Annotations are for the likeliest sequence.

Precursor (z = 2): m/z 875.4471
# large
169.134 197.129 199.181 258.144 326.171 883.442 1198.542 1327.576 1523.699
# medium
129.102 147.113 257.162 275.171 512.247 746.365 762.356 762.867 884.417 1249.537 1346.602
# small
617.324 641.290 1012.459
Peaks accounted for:
- 169.134: PV-CO internal
- 199.181: a2
- 326.171: PVE internal
- 197.129: PV internal
- 1327.576: y10
- 1198.542: y9
- 258.144: y2-NH3
- 1523.699: y12
- 257.162: y2-H2O
- 762.356: y12(2+)
- 129.102: y1-H2O
- 275.171: y2
- 746.365: y6
- 147.113: y1
- 512.247: PVEW internal
- 1012.459: y8
- 641.290: PVEWE internal
- 617.324: y5
Plausible peptides: {"LIPVEWEHES(+27.99)QVQK": "85%", "another sequence or form": "15%"}
Modified residues: formylation on S10; Elemental formula: C79H120N20O25; Calculated mass: 1748.8733 Da; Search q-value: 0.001; Protein's organism: Bacillus subtilis; Stretches of unproven order: P3-V4, E7-H8, S10-V12

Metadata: Sampled organism(s): Bacillus subtilis subsp. subtilis str. 168. Conditions of this sample: strain: 168; material: affinity pull-down eluate; extract: SDS-PAGE gel band, in-gel trypsin digest. Proteolysis: trypsin. Fragmentation was carried out by HCD.